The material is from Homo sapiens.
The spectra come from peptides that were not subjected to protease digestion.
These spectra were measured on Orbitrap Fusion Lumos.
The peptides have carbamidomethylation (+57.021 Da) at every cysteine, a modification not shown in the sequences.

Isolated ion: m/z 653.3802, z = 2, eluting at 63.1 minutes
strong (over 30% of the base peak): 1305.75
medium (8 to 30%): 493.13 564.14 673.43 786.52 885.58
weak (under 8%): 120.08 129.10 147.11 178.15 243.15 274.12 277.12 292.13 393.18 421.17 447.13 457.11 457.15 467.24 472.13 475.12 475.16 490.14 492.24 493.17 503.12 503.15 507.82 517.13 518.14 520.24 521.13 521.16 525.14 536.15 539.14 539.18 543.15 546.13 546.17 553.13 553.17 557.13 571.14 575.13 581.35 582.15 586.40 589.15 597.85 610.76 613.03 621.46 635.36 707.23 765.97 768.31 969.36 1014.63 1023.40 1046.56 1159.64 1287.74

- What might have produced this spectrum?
  GSFEVISGRLLK
How sure: 99%

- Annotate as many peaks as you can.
  120.08: F immonium, 129.10: y1-H2O, 147.11: y1, 274.12: b3-H2O, 292.13: b3, 393.18: a4, 421.17: b4, 467.24: b9(2+), 492.24: a5, 507.82: y9(2+), 520.24: b5, 581.35: y10(2+), 586.40: y5, 673.43: y6, 786.52: y7, 885.58: y8, 1014.63: y9, 1046.56: b10, 1159.64: b11, 1305.75: p

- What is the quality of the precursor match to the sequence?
  The error is +0.5 ppm, given a calculated m/z of 653.3799.

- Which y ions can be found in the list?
  y1, y5, y6, y7, y8, y9 and y10.

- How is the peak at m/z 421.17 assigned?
  mz=421.17; ion=b4; description=the first 4 residues (GSFE), charge 1+

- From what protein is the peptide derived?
  Probable gluconokinase (IDNK, Q5T6J7), residues 126 to 137.